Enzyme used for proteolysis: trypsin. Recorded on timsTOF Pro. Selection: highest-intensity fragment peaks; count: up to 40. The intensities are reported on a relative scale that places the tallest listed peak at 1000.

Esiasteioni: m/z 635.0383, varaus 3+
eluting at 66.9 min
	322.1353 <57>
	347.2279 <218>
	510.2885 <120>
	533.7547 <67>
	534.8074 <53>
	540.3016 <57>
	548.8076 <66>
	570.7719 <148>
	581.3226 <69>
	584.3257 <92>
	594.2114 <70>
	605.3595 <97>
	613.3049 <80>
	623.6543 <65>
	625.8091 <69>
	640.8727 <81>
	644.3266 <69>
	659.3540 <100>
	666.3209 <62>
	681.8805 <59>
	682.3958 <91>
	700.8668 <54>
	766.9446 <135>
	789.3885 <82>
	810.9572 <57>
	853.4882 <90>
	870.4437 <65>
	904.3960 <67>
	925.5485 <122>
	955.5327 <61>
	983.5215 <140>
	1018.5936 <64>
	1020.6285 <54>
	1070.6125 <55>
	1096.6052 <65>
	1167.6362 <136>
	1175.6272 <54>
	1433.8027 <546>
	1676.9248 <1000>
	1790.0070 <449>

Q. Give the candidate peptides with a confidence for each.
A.
* ILGSVASTRPNLLAYSIK | 99%

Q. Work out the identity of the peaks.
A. 347.23 y3, 510.29 y4, 581.32 y5, 1018.59 y9, 681.88 y12^2, 1433.80 y13, 766.94 y14^2, 1676.92 y16, 1790.01 y17, 1096.61 b11, 548.81 b11^2, 540.30 b11-17^2, 322.14 int AYS

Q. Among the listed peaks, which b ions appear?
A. b11.

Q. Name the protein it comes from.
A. Metalloproteinase inhibitor 3-like isoform X1 (LOC113054935, A0A6P6KW45, Carassius auratus), residues 51 to 68.

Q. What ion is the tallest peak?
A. At m/z 1676.9248 the ion is y16, which denotes the last 16 residues (GSVASTRPNLLAYSIK), charge 1+.